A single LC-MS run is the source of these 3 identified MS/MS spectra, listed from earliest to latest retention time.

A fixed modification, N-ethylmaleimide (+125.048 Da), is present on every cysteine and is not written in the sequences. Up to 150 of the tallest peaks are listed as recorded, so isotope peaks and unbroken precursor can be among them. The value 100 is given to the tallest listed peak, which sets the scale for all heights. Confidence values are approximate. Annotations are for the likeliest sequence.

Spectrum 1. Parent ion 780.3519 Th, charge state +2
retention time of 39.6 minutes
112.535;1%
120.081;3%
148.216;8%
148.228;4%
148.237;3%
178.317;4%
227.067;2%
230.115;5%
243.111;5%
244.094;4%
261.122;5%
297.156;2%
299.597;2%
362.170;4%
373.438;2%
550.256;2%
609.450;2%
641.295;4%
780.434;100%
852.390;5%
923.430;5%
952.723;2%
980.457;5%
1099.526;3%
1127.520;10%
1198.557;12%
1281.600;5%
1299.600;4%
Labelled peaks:
y(2)	261.122
y(3)	362.170
b(8)	852.390
b(9)	923.430
b(10)	980.457
b(11)	1127.520
b(12)	1198.557
b(13)	1299.600
y(2)-H2O	243.111
y(2)-NH3	244.094
b(13)-H2O	1281.600
b(13)-H2O++	641.295
a(11)	1099.526
int TQ	230.115
imm F	120.081
Plausible peptides:
1) AGHTGWNQAGFATQN 0.90

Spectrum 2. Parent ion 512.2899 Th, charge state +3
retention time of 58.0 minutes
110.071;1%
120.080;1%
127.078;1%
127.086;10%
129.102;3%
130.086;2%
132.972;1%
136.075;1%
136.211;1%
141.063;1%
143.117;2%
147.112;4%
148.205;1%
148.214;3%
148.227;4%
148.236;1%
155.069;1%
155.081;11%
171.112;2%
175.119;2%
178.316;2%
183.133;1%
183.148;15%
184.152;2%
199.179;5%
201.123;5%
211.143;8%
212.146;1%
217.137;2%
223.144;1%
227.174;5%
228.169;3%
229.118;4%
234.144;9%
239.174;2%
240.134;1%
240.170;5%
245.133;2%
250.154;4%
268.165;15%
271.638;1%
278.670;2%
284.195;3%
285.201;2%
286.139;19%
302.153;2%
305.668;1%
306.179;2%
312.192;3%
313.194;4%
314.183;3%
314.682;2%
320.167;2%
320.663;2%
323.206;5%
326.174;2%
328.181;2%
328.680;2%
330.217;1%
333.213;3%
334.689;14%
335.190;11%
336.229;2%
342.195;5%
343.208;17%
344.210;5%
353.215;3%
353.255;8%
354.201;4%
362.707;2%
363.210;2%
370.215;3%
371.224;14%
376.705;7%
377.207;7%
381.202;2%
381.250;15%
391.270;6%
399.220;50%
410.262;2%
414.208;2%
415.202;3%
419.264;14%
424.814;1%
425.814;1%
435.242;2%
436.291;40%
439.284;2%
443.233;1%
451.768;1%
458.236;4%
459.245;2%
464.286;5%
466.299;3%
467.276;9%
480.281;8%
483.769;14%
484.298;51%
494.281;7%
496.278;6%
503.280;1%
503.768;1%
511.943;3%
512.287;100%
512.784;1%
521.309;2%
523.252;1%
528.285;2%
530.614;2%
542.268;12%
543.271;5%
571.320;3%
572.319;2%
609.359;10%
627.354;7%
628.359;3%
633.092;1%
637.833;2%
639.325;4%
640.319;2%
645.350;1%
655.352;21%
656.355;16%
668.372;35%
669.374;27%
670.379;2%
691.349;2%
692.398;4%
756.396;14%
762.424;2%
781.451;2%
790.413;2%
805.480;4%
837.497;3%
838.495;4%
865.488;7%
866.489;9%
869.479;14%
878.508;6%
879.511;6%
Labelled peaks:
y(1)	175.119
y(3)	343.208
y(4)	458.236
y(5)	571.320
y(6)	668.372
y(6)++	334.689
y(7)	781.451
y(8)	878.508
b(4)	414.208
b(5)	542.268
b(5)++	271.638
b(6)	655.352
b(6)++	328.181
b(7)++	376.705
b(8)	865.488
y(6)-NH3++	326.174
a(6)	627.354
a(8)	837.497
b(6)++ isotope	328.680
y(6)++ isotope	335.190
y(3) isotope	344.210
b(7)++ isotope	377.207
b(5) isotope	543.271
y(5) isotope	572.319
a(6) isotope	628.359
b(6) isotope	656.355
y(6) isotope	669.374
y(6) 2nd isotope	670.379
a(8) isotope	838.495
b(8) isotope	866.489
y(8) isotope	879.511
Plausible peptides:
1) ARGEQIPIPLDPAR at M+2 0.99

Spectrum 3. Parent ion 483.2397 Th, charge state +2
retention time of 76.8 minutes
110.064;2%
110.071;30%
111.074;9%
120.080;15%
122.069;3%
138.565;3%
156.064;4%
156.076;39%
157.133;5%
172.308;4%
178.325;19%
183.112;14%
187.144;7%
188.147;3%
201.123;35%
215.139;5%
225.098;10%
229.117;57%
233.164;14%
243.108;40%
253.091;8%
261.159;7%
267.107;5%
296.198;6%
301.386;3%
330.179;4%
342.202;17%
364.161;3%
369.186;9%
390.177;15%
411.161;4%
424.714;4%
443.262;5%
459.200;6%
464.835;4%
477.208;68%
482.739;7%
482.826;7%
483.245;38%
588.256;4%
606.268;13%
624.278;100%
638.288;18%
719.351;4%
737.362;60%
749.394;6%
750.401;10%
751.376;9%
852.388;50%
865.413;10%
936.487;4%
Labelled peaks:
y(1)	156.076
y(2)	243.108
y(3)	390.177
y(4)	477.208
y(5)	624.278
y(6)	737.362
y(6)++	369.186
y(7)	852.388
b(2)	229.117
b(3)	342.202
y(2)-H2O	225.098
y(4)-H2O	459.200
y(5)-H2O	606.268
y(6)-H2O	719.351
a(2)	201.123
int IF-CO	233.164
int IF	261.159
imm H	110.071
imm F	120.080
Plausible peptides:
1) LDIFSFSH 0.99

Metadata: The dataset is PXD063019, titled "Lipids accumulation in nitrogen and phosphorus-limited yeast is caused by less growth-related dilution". The study covers Yarrowia lipolytica and Rhodotorula toruloides. The study tests whether lipid accumulation in nitrogen- or phosphorus-limited oleaginous yeasts comes from higher lipid biosynthetic flux or from less dilution by growth, using 13C-glucose tracing and quantitative proteomics in Rhodotorula toruloides and Yarrowia lipolytica. These runs are label-free, absolute-quantification proteomics of R. toruloides lysate spiked with the UPS2 standard and fractionated by reverse-phase HPLC. Sample details: strain: IFO0880; material: cells; method: label-free data-dependent acquisition, Orbitrap Fusion Lumos. The protease here was trypsin. Spectra were acquired by HCD fragmentation.